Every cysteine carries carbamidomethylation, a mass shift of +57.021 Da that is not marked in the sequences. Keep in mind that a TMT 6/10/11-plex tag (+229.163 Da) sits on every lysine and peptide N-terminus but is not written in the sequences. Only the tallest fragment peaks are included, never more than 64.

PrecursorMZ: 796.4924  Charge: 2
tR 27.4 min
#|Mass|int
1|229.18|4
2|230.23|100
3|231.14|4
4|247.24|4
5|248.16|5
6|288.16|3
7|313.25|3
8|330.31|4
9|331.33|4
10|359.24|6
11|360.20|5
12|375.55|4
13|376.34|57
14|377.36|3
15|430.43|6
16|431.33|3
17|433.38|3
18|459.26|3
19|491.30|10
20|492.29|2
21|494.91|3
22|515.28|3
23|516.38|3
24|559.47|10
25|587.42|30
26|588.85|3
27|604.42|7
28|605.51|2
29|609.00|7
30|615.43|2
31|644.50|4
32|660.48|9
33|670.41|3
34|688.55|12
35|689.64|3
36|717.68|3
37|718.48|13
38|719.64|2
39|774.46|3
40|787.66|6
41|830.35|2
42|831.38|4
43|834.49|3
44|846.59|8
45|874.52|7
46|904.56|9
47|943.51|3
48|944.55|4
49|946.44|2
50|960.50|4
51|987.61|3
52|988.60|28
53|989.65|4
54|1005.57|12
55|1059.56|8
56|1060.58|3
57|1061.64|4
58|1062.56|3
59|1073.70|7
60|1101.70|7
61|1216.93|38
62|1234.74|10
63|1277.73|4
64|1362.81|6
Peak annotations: y1-NH3+ = 359.24; y1+ = 376.34; y1+ isotope = 377.36; y2+ = 491.30; y2+ isotope = 492.29; a1+ = 559.47; b1+ = 587.42; y3+ = 604.42; y3+ isotope = 605.51; a2+ = 660.48; b2-H2O+ = 670.41; b2+ = 688.55; b2+ isotope = 689.64; y4+ = 718.48; y4+ isotope = 719.64; parent-H2O++ = 787.66; a3+ = 846.59; b3+ = 874.52; y5+ = 904.56; y6-H2O+ = 987.61; b4+ = 988.60; b4+ isotope = 989.65; y6+ = 1005.57; a5+ = 1073.70; b5+ = 1101.70
First choice: KTWNIDK
Confidence: very strong
Chemical formula: C65[13C]12H125N14[15N]3O18
Monoisotopic mass: 1590.9702 Da
Matched intensity: 48%
Bonds covered: 6 of 6
Protein's organism: Mus musculus

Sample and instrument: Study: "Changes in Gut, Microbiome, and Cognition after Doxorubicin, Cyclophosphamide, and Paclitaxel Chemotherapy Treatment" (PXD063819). organism=Mus musculus. The digesting enzyme was trypsin. MS used: Orbitrap Eclipse. Fragment m/z values are accurate only to about 0.5.